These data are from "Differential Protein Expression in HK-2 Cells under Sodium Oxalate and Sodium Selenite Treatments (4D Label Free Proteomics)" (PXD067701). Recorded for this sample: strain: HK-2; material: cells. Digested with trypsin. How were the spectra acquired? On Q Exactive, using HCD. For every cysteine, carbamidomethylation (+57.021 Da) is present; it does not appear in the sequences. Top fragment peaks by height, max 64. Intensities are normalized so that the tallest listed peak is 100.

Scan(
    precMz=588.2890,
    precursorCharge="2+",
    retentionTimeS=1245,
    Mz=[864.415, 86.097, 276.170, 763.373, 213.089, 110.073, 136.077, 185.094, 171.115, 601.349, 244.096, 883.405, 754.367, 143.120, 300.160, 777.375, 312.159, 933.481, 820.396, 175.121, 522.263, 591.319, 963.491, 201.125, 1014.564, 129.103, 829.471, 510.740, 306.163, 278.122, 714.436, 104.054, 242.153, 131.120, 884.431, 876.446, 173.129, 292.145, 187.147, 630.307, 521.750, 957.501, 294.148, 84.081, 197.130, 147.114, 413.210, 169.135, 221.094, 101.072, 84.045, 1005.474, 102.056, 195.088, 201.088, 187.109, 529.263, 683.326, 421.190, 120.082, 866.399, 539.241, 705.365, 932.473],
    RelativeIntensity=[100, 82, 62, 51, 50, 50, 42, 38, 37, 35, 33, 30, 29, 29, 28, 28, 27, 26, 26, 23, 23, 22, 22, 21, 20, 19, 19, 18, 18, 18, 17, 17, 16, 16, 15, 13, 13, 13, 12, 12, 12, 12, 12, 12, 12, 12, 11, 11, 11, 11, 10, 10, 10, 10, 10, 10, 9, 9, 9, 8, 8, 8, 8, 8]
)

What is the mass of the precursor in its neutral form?
1174.563 Da. Working: subtract the proton mass 1.00728 from the m/z, then multiply by 2.

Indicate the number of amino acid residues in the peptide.
Residue count: 11.

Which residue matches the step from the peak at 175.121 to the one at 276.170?
Taking the difference yields 101.049, in agreement with threonine (T), residue mass 101.048.

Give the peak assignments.
175.121: y1 +R | 276.170: y2 +T | 591.319: y5 +LSD | 763.373: y7 +GD | 864.415: y8 +T | 963.491: y9 +V | 213.089: b2 +DP | 312.159: b3 +V | 413.210: b4 +T | 522.263: y10-NH3++ | 294.148: b3-H2O | 185.094: a2 | 86.097: Imm-L/I

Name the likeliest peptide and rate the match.
DPVTGDLSDTR
Confidence: near certain